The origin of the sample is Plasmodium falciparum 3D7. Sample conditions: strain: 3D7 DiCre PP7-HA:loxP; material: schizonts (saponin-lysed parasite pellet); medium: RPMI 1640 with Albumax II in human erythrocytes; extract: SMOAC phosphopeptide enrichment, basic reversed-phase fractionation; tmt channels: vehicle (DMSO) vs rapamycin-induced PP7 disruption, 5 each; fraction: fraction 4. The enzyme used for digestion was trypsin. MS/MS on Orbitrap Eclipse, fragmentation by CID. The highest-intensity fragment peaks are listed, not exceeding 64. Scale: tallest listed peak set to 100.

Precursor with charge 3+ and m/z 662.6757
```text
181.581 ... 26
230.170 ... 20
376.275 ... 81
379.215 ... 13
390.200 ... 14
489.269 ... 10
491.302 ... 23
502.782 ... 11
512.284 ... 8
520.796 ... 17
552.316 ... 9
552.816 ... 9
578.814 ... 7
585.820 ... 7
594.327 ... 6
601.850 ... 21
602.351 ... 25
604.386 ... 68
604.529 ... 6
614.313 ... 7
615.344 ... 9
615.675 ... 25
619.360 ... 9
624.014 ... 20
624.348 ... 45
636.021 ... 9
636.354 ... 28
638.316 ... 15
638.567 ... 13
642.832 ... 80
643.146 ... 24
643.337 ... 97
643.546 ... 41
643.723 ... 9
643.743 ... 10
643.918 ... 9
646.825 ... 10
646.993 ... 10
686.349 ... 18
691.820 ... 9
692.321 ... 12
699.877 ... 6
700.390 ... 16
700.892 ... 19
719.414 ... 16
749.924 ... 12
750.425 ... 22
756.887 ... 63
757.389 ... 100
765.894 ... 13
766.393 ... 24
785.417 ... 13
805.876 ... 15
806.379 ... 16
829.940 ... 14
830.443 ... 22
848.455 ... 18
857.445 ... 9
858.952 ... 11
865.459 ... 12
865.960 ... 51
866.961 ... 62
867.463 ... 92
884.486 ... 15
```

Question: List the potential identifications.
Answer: [TMT6plex]-C[Carbamidomethyl]VGGT[Phospho]VVREDIDK[TMT6plex]
Confidence in the match: 99%
Next best: none

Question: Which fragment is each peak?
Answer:
tag ion: 230.170
y1: 376.275
b1: 390.200
b2: 489.269
y2: 491.302
y6 2+: 502.782
b8-H3PO4 2+: 520.796
y7 2+: 552.316
y7 2+ M+1: 552.816
y8 2+: 601.850
y8 2+ M+1: 602.351
y3: 604.386
b10-H3PO4 2+: 642.832
b10-H3PO4 2+ M+1: 643.337
b5-H3PO4: 686.349
b10 2+: 691.820
b10 2+ M+1: 692.321
y11-H3PO4 2+: 700.390
y11-H3PO4 2+ M+1: 700.892
y4: 719.414
y12-H3PO4 2+: 749.924
y12-H3PO4 2+ M+1: 750.425
b12-H3PO4 2+: 756.887
b12-H3PO4 2+ M+1: 757.389
b6-H3PO4: 785.417
b12 2+: 805.876
b12 2+ M+1: 806.379
y5-H2O: 830.443
y5: 848.455
b7-H3PO4: 884.486